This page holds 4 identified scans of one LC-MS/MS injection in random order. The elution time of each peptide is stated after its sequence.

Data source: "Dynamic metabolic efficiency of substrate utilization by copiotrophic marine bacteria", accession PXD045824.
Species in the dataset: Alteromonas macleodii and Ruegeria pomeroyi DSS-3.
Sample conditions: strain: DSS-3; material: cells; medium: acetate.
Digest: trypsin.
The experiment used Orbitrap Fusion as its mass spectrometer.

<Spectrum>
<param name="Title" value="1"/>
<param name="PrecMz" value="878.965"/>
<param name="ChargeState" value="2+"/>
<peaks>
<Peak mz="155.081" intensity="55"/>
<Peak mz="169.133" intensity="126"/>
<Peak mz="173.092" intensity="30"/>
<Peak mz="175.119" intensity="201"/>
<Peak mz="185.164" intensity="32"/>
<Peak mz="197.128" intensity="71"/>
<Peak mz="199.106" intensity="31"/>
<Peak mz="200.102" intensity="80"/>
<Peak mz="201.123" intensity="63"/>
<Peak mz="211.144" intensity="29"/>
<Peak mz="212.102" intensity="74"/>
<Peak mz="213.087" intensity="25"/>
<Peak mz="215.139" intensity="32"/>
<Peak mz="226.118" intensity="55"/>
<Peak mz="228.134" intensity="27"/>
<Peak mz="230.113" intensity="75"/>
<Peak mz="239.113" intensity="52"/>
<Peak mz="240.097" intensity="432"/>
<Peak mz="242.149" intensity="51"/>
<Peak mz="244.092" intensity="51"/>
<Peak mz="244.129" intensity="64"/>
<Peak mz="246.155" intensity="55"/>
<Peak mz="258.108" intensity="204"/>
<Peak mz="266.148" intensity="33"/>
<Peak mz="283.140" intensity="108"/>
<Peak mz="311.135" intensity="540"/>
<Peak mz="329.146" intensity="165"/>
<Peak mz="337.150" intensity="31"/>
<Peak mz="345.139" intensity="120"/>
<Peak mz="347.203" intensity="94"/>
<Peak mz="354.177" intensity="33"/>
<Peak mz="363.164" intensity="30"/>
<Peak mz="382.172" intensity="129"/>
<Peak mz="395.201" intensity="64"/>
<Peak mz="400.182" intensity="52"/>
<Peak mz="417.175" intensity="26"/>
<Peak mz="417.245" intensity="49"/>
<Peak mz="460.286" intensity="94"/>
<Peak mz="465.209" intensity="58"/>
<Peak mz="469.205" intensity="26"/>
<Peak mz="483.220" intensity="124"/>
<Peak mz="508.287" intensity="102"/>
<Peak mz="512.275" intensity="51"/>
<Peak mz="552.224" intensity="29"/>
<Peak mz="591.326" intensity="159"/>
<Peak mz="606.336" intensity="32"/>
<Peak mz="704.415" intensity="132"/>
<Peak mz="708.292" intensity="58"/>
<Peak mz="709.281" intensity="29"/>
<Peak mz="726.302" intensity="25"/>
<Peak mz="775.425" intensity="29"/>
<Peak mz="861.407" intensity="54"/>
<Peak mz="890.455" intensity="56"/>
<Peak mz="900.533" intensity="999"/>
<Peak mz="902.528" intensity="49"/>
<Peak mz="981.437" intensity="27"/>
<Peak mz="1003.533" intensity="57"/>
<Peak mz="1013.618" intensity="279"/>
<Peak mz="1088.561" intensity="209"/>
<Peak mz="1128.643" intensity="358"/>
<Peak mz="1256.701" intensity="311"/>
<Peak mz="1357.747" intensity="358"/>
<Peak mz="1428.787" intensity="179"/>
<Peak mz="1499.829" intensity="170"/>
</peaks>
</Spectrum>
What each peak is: y1 +R at 175.119; y2 +A at 246.155; y3 +T at 347.203; y4 +L at 460.286; y5 +M at 591.326; y6 +L at 704.415; y8 +PV at 900.533; y9 +L at 1013.618; y10 +D at 1128.643; y11 +Q at 1256.701; y12 +T at 1357.747; y13 +A at 1428.787; y14 +A at 1499.829; b2 +EQ at 258.108; b3 +A at 329.146; b4 +A at 400.182; b2-H2O at 240.097; b3-H2O at 311.135; b4-H2O at 382.172; b5-H2O at 483.220; b7-H2O at 726.302; a2 at 230.113; int. AT-H2O at 155.081; int. PV-CO at 169.133; int. AT at 173.092; int. PV at 197.128; int. QA at 200.102; int. LP at 211.144; int. LT at 215.139; int. AAT-H2O at 226.118; int. QD at 244.092; int. AAT at 244.129; int. TQD at 345.139
Call: EQAATQDLPVLMLTAR
Estimated confidence: very strong
Eluted at 115.1 min

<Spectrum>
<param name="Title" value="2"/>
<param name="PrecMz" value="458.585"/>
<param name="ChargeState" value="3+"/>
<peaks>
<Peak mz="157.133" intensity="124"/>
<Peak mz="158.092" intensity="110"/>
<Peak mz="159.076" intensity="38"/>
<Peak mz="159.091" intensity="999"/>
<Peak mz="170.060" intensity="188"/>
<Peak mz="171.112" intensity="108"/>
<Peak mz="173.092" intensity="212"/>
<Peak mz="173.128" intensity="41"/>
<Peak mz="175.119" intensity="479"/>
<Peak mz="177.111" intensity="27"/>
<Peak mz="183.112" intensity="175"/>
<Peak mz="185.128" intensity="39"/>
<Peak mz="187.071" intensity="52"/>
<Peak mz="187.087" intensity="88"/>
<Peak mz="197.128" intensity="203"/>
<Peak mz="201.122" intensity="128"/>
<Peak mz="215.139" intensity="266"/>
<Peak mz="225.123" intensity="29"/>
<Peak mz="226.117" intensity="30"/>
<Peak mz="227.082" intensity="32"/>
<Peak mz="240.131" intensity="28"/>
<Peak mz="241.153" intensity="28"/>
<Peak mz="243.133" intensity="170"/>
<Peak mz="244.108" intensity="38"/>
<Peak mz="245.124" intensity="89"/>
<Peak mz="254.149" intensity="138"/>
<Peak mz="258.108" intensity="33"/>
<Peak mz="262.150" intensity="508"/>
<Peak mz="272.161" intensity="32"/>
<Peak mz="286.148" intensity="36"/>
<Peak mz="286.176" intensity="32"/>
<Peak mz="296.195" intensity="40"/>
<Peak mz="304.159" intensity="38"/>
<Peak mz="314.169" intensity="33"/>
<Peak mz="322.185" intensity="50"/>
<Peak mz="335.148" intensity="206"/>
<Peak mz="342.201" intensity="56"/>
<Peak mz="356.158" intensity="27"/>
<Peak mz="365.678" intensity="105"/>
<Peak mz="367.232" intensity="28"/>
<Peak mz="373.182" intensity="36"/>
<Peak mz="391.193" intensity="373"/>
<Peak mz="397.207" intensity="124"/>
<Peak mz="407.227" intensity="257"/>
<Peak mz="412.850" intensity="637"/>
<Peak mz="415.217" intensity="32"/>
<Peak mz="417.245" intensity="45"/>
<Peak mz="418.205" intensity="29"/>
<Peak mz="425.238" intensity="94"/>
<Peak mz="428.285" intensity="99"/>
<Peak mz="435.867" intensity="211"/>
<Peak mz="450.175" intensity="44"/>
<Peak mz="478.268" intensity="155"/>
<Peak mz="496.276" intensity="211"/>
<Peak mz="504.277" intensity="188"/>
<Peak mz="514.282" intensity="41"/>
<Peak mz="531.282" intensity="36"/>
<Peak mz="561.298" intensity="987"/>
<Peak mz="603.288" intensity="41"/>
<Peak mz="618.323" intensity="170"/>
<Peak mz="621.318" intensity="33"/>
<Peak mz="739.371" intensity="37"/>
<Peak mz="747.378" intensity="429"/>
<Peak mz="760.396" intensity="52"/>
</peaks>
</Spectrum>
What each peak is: y1 +R at 175.119; y2 +S at 262.150; y3 +E at 391.193; y4 +L at 504.277; y5 +G at 561.298; y6 +W at 747.378; b2 +EI at 243.133; b3 +V at 342.201; b5 +TA at 514.282; y1-NH3 at 158.092; y2-NH3 at 245.124; y3-H2O at 373.182; y6-NH3^2 at 365.678; b2-H2O at 225.123; b4-H2O at 425.238; b5-H2O at 496.276; a2 at 215.139; int. AI-CO at 157.133; int. GL at 171.112; int. TA at 173.092; int. VT-CO at 173.128; int. VT-H2O at 183.112; int. AI at 185.128; int. VT at 201.122; int. WG at 244.108; int. VTA-H2O at 254.149; int. VTA at 272.161; int. TAI at 286.176; W immonium at 159.091
Call: EIVTAIWGLESR
Estimated confidence: very strong
Eluted at 111.8 min

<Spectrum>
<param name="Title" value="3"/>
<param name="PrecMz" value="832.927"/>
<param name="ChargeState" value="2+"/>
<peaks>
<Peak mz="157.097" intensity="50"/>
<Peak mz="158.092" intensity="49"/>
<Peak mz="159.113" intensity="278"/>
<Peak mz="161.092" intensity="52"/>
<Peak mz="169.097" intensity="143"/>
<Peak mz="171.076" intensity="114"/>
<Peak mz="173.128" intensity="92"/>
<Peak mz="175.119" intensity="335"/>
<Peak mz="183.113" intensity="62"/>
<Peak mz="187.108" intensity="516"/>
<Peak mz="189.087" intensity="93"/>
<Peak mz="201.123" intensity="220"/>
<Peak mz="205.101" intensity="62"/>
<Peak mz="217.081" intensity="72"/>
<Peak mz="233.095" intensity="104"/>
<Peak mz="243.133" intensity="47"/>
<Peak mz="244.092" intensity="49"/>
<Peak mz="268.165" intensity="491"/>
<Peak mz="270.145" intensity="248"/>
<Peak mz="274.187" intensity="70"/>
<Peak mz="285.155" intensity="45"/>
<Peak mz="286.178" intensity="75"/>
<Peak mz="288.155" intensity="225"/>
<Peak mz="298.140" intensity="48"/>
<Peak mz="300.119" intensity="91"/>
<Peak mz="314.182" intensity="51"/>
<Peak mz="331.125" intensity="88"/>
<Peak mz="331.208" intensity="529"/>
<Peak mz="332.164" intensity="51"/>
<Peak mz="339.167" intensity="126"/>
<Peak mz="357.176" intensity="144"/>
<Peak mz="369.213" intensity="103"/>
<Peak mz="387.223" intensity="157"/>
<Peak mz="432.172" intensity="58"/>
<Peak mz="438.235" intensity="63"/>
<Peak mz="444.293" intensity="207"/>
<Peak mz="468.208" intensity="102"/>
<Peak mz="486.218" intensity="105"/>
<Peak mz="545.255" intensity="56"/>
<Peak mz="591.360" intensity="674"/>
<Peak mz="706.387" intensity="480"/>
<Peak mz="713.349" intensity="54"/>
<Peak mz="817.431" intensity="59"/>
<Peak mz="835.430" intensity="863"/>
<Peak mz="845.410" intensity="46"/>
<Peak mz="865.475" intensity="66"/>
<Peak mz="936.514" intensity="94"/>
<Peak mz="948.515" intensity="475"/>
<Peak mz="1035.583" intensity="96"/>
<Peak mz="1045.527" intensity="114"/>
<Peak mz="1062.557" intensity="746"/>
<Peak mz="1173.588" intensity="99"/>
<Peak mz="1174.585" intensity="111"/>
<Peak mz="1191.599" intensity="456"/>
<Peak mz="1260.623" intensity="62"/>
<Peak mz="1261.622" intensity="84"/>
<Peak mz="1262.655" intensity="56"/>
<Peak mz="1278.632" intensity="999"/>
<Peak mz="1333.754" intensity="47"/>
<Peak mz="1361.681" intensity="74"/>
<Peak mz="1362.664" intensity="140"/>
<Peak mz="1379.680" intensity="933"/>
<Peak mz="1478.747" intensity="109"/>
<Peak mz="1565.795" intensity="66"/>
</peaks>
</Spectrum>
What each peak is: y1 +R at 175.119; y2 +V at 274.187; y3 +G at 331.208; y4 +L at 444.293; y5 +F at 591.360; y6 +D at 706.387; y7 +E at 835.430; y8 +L at 948.515; y9 +N at 1062.557; y10 +E at 1191.599; y11 +S at 1278.632; y12 +T at 1379.680; y13 +V at 1478.747; b2 +VS at 187.108; b3 +V at 286.178; b4 +T at 387.223; y1-NH3 at 158.092; y3-NH3 at 314.182; y9-NH3 at 1045.527; y10-H2O at 1173.588; y11-H2O at 1260.623; y12-H2O at 1361.681; y12-NH3 at 1362.664; b2-H2O at 169.097; b3-H2O at 268.165; b4-H2O at 369.213; a2 at 159.113; int. GV at 157.097; int. TS-CO at 161.092; int. TS-H2O at 171.076; int. VT-CO at 173.128; int. VT-H2O at 183.113; int. TS at 189.087; int. VT at 201.123; int. SE at 217.081; int. LE at 243.133; int. EN at 244.092; int. SVT-H2O at 270.145; int. SVT at 288.155; int. SEN at 331.125; int. ENL-H2O at 339.167; int. ENL at 357.176; int. TSEN at 432.172; int. ENLE at 486.218; y10-H2O isotope at 1174.585; y11-H2O isotope at 1261.622
Call: VSVTSENLEDFLGVR
Estimated confidence: very strong
Likely also present: TMVANLVAGVTEGFKK (2+), giving b2 at 233.095; b3 at 332.164; y8 at 865.475; y9 at 936.514; y10 at 1035.583; y13 at 1333.754
Eluted at 118.2 min

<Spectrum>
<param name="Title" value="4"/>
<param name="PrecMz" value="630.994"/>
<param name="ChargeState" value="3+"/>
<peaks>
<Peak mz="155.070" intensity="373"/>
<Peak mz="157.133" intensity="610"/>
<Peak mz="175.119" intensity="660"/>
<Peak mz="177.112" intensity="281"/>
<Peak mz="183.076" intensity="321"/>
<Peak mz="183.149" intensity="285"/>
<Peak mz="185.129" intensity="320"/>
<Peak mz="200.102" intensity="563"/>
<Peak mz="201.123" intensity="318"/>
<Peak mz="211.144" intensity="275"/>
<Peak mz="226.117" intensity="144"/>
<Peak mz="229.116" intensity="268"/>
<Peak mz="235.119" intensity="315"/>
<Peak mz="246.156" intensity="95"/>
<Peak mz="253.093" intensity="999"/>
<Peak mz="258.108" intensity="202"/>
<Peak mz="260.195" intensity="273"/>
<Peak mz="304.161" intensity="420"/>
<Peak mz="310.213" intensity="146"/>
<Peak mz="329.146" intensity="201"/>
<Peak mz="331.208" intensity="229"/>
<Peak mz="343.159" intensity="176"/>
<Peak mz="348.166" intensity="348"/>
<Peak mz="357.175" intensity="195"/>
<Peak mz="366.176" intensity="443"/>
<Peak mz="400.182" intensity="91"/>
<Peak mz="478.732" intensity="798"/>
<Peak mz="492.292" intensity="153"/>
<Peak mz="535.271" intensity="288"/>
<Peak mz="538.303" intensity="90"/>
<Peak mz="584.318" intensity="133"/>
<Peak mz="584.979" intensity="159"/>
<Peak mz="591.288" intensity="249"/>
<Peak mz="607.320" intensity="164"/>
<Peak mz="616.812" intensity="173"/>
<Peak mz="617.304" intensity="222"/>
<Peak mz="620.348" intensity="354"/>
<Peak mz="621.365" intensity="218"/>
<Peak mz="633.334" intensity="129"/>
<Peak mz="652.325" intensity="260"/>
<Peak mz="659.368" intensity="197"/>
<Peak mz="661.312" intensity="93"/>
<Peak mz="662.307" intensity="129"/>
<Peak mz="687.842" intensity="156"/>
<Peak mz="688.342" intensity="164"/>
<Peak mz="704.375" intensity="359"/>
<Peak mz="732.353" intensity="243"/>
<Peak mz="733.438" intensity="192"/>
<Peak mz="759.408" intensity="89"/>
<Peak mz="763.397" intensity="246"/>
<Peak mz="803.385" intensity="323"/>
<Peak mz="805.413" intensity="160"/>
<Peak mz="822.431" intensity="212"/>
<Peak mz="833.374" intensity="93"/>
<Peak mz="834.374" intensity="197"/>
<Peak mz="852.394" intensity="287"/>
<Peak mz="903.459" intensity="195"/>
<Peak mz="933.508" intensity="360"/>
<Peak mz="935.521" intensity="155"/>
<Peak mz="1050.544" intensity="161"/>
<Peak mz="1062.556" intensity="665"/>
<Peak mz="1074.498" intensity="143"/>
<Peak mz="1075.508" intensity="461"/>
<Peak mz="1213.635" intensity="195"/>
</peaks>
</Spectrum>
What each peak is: y2 +IK at 260.195; y6 at 659.368; y7 +Y at 822.431; y8 +L at 935.521; y9 +D at 1050.544; y14^2 at 763.397; b2 +HD at 253.093; b3 +I at 366.176; b6 +PLG at 633.334; b7 +A at 704.375; b9^2 +HD at 478.732; b10^2 +L at 535.271; b11^2 +Y at 616.812; b12^2 +A at 652.325; b13^2 +A at 687.842; y7-NH3 at 805.413; b3-H2O at 348.166; int. AQE at 329.146; int. AAQE at 400.182; int. PLGAHD at 591.288; b13^2 isotope at 688.342
Call: HDIPLGAHDLYAAQEIK
Estimated confidence: very strong
Eluted at 80.3 min